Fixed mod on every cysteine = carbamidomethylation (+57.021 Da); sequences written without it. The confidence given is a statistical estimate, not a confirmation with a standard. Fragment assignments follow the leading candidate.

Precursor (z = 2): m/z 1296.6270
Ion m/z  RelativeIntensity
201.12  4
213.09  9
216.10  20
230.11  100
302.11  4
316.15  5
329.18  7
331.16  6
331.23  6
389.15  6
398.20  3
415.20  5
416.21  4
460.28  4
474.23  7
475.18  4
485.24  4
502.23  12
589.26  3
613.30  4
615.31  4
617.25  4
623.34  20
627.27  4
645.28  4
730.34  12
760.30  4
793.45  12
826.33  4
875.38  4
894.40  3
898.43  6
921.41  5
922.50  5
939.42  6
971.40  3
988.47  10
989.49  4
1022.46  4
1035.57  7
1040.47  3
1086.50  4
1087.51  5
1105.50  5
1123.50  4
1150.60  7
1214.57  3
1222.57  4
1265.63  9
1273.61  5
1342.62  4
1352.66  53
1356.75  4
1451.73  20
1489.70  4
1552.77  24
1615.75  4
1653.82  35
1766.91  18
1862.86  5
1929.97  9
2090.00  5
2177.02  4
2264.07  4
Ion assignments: 1352.66 y_12, 1653.82 y_15, 1552.77 y_14, 623.34 y_5, 1451.73 y_13, 216.10 b_2, 1766.91 y_16, 793.45 y_7, 1265.63 y_11, 1929.97 y_17, 329.18 b_3, 1150.60 y_10, 1035.57 y_9, 939.42 b_8, 331.23 y_3, 2090.00 y_18, 921.41 b_8-H2O, 460.28 y_4, 2177.02 y_19, 826.33 b_7, 1022.46 b_9-H2O, 485.24 b_5-H2O, 416.21 b_4, 2264.07 y_20, 1222.57 b_11-H2O, 201.12 internal LS, 1123.50 b_10-H2O, 1040.47 b_9, 398.20 b_4-H2O
Candidates, best first:
  SQLSSCYLTTVSDDLEGIYEALK	confident
Calculated mass: 2591.2313 Da
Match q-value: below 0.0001
Protein's organism: Cupriavidus necator
Measured neutral mass: 2591.239 Da
Order taken from the database: S1-Q2, L15-E16, G17-I18, A21-K23

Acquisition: Species: Cupriavidus necator H16. The study asks how the chemolithoautotroph Cupriavidus necator H16 allocates its proteome across growth conditions. Cells were grown in chemostats limited by fructose, formate, succinate or ammonium, with the dilution (growth) rate raised stepwise from 0.05 to 0.25 per hour. Steady-state proteomes were quantified label-free and used to constrain a resource balance analysis model. Digested with trypsin. Setup: Q Exactive HF, HCD.